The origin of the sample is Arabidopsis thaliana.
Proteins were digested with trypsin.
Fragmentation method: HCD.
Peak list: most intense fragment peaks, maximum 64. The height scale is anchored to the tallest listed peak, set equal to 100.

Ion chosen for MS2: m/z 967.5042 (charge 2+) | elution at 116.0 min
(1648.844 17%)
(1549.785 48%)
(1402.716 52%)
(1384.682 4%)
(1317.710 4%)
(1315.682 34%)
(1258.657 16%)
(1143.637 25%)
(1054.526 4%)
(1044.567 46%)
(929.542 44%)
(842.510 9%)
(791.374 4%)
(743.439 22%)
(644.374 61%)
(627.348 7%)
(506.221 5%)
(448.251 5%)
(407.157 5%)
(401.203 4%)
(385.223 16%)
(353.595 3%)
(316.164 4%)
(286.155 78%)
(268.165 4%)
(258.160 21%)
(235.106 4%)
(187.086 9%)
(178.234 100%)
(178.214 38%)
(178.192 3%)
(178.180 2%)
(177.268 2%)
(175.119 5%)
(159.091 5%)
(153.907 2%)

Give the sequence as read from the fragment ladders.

Since the precursor at m/z 967.5042 has charge 2+, its neutral mass is 1932.994 Da.

Here is the y series, read from the C-terminus and starting from water plus a proton (19.018):
y1 175.119: +156.101 = R
y(n) 448.251: +273.132 = a gap that could be C(+57.02) + L/I
y(n) 644.374: +196.123 = a gap that could be P + V
y(n) 743.439: +99.065 = V
y(n) 842.510: +99.071 = V
y(n) 929.542: +87.032 = S
y(n) 1044.567: +115.025 = D
y(n) 1143.637: +99.070 = V
y(n) 1258.657: +115.020 = D
y(n) 1315.682: +57.025 = G
y(n) 1402.716: +87.034 = S
y(n) 1549.785: +147.069 = F
y(n) 1648.844: +99.059 = V
Mass difference, last y ion to MH+: 285.16 = a gap that could be E + R, or V + W

b ions, from the N-terminus, starting at a proton (1.007):
b2 286.155: +285.148 = a gap that could be E + R, or V + W
b3 385.223: +99.068 = V
b(n) 791.374: +406.151 = residues left unassigned

What the steps support is <gap 285.148>VFSGDVDSVV<gap 196.123><gap 273.132>R; they leave the rest open.

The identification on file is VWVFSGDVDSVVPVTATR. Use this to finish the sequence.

Gap 285.148 -> VW (285.148)
Gap 196.123 -> PV (196.121)
Gap 273.132 -> TAT (273.132)
Total: 1932.995 Da calculated, 1932.994 Da from the precursor.

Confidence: very strong
Fragment matches:
286.155 → b2
644.374 → y6
1402.716 → y14
1549.785 → y15
1044.567 → y10
929.542 → y9
1315.682 → y13
1143.637 → y11
743.439 → y7
258.160 → a2
1648.844 → y16
385.223 → b3
1258.657 → y12
842.510 → y8
627.348 → y6-NH3
407.157 → int(FSGD)
175.119 → y1
448.251 → y4
159.091 → W immonium
235.106 → int(FS)
791.374 → b7
401.203 → int(VDSV)